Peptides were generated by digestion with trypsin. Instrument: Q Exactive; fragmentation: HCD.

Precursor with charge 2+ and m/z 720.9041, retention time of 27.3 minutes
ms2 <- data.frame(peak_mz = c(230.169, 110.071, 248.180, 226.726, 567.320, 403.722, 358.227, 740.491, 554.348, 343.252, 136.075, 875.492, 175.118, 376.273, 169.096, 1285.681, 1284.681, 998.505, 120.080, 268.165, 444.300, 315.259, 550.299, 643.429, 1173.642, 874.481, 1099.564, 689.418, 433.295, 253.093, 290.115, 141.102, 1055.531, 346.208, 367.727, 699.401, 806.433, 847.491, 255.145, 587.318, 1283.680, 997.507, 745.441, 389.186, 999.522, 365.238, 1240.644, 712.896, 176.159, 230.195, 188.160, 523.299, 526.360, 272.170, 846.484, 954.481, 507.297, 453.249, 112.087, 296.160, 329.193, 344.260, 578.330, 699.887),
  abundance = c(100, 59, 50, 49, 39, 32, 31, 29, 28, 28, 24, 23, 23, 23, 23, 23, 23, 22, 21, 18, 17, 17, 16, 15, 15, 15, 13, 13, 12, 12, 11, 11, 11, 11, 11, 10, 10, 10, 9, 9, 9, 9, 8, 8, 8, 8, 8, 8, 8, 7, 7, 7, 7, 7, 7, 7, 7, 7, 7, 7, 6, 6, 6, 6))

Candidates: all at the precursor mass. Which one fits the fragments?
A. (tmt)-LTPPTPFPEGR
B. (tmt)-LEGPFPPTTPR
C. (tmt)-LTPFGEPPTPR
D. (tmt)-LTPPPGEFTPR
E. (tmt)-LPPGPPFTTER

Option C: (tmt)-LTPFGEPPTPR.

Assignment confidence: secure
Explained peaks:
ion	m/z
imm R-NH3	112.087
imm F	120.080
y1	175.118
cleaved tag	230.169
y2-NH3	255.145
y2	272.170
a1	315.259
b1	343.252
b1 isotope	344.260
b2	444.300
y5-NH3	550.299
y5	567.320
b5	745.441
a6	846.484
b6	874.481
y9	997.507